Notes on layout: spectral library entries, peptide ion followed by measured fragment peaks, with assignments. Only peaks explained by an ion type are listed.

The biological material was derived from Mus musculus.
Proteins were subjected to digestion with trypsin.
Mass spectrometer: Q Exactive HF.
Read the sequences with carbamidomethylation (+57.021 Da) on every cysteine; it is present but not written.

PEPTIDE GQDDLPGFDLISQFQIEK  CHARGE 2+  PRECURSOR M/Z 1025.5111
- 147.1129   6 = y1
- 155.0816   10 = internal PG
- 169.0613   12 = b2-17
- 201.1237   7 = internal IS
- 216.0982   8 = internal SQ
- 231.0612   5 = internal DD
- 244.0922   6 = internal QD
- 258.1432   9 = y2-18
- 284.0878   7 = b3-17
- 301.1147   5 = b3
- 359.1178   3 = internal QDD
- 363.1658   3 = internal SQF
- 389.2379   9 = y3
- 398.1290   3 = b4-18
- 399.1164   11 = b4-17
- 416.1409   12 = b4
- 417.1785   37 = internal PGFD
- 491.2280   6 = internal SQFQ
- 501.2298   9 = a5
- 511.2161   6 = b5-18
- 517.2995   4 = y4
- 529.2283   3 = b5
- 530.2618   23 = internal PGFDL
- 643.3449   13 = internal PGFDLI
- 664.3708   14 = y5
- 775.3995   4 = y6-17
- 792.4293   9 = y6
- 862.4327   3 = y7-17
- 879.4562   60 = y7
- 992.5415   21 = y8
- 1105.6163   12 = y9
- 1220.6495   15 = y10
- 1367.7045   5 = y11
- 1424.7419   9 = y12
- 1503.7731   4 = y13-18
- 1521.7957   100 = y13
ID confidence: secure